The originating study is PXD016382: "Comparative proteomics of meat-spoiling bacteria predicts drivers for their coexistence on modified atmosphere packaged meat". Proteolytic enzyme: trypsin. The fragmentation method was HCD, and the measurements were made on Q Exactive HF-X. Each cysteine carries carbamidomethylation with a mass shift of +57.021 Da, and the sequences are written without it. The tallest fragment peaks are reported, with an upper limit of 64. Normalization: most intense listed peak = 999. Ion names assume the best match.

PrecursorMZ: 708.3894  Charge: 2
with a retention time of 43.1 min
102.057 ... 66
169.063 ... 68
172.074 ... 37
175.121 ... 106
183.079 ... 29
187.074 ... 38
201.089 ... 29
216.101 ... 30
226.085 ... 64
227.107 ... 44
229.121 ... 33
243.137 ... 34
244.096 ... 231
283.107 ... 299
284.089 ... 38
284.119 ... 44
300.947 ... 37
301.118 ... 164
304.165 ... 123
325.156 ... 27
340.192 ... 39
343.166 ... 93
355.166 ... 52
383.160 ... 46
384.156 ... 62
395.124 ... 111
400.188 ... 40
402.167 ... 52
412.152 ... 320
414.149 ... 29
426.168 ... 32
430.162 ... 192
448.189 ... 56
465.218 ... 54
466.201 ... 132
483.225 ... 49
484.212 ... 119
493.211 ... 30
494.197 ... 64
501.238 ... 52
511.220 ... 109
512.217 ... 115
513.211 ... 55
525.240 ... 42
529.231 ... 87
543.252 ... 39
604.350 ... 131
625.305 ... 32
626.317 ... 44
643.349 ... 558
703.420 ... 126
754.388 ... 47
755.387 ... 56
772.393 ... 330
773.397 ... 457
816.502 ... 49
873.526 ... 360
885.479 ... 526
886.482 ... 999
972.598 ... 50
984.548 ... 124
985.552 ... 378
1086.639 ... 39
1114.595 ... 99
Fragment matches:
y1: 175.121
y5: 604.350
y6: 703.420
y7: 816.502
y8: 873.526
y9: 972.598
y10: 1086.639
b2: 201.089
b5: 543.252
b2-H2O: 183.079
b4-H2O: 426.168
b5-H2O: 525.240
a1: 102.057
Plausible peptides:
#1 EAENVGLVSTIQR (high, 90%)
Mods: none | Calculated mass: 1414.7416 Da | Bond coverage: 8 of 12 | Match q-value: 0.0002 | Taxon: Carnobacterium maltaromaticum
Looks chimeric with: EGNEVIEPLEER (2+, m/z 707.36): b2 187.074, b3 301.118, y2 304.165, b4 430.162, b5 529.231, y5 643.349, y6 772.393, y7 885.479, y8 984.548